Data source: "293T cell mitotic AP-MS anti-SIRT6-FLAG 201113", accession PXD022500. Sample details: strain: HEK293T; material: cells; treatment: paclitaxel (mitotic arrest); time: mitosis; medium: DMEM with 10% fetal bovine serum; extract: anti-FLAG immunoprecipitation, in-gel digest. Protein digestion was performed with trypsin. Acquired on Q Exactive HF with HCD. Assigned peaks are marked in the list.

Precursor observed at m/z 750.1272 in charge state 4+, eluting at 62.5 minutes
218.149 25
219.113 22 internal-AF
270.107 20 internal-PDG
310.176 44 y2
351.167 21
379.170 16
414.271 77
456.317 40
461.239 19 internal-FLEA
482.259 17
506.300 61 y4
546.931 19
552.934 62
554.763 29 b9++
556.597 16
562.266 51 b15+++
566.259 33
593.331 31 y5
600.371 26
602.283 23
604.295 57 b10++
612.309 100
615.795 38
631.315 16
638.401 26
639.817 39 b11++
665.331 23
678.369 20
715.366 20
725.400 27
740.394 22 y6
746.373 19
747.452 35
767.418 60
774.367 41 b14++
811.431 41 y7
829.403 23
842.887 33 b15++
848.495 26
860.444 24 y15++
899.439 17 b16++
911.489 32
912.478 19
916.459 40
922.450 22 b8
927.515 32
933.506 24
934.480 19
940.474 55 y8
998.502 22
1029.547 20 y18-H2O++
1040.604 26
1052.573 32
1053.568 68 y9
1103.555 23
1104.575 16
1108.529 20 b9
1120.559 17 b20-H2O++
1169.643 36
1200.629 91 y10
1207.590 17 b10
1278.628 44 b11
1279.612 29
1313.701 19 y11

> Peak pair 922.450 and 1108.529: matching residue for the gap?
A residue mass of 186.079, that of tryptophan (W), matches the observed gap of 186.079.

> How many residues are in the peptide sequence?
The peptide has 26 residues.

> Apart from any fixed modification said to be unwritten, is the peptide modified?
No modifications to list.

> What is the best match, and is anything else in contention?
DDHTSRPLWVAPDGHIFLEAFSPVYK (confidence 0.99)

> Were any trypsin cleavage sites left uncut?
Zero.